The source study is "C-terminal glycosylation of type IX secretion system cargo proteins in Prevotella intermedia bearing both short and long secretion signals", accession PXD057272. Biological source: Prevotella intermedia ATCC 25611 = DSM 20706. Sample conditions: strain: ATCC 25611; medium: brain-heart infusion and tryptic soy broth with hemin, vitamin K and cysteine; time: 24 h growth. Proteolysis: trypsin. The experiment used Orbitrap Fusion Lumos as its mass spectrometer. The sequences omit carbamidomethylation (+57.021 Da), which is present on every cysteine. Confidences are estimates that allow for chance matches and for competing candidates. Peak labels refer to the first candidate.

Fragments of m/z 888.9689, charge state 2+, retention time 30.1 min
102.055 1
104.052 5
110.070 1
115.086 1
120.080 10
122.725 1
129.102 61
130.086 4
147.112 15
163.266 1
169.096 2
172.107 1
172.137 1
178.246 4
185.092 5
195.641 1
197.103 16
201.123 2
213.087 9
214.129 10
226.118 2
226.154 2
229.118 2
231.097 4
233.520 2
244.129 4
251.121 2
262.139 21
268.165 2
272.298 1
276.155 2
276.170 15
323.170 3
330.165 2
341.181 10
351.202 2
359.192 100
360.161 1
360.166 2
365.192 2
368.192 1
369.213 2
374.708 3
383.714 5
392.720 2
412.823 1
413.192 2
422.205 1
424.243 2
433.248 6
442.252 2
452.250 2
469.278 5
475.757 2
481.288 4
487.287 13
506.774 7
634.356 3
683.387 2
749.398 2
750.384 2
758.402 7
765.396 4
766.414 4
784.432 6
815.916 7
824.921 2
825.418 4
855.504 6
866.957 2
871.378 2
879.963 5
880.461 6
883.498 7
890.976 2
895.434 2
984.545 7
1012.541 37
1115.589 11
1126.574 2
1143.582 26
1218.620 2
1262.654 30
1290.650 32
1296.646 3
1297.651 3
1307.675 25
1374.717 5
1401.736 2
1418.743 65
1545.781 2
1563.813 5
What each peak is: E immonium = 102.055, M immonium = 104.052, F immonium = 120.080, y1-18 = 129.102, y1-17 = 130.086, y1 = 147.112, internal-PA = 169.096, internal-PD-28 = 185.092, b2-17 = 197.103, internal-VT = 201.123, internal-PD = 213.087, b2 = 214.129, internal-KP = 226.154, internal-VE = 229.118, y2-18 = 244.129, y2 = 262.139, internal-PAV = 268.165, internal-FK = 276.170, internal-TVE = 330.165, y3-18 = 341.181, y3 = 359.192, internal-VEM = 360.161, b4-17 = 365.192, internal-PAVT = 369.213, b8-18^2+ = 383.714, b8^2+ = 392.720, b9-18^2+ = 433.248, b9^2+ = 442.252, y4-18 = 469.278, b5 = 481.288, y4 = 487.287, b10^2+ = 506.774, y5 = 634.356, b7 = 683.387, b14-18^2+ = 749.398, b14^2+ = 758.402, y6 = 765.396, b8-18 = 766.414, b8 = 784.432, b15^2+ = 815.916, a9 = 855.504, precursor-18^2+ = 879.963, precursor-17^2+ = 880.461, b9 = 883.498, a10 = 984.545, b10 = 1012.541, a11 = 1115.589, b11 = 1143.582, a12 = 1262.654, b12 = 1290.650, y11 = 1296.646, y11 iso1 = 1297.651, b13 = 1418.743, y14 = 1563.813
Ranking:
* GRPAVTTTVEMFKPDK (prob. 99%)
Calculated monoisotopic mass: 1775.9240 Da | Precursor error: -0.4 ppm | Backbone bonds with an ion: 11 of 15 | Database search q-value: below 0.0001 | Residues whose order the peaks leave open: G1-R2, P3-V5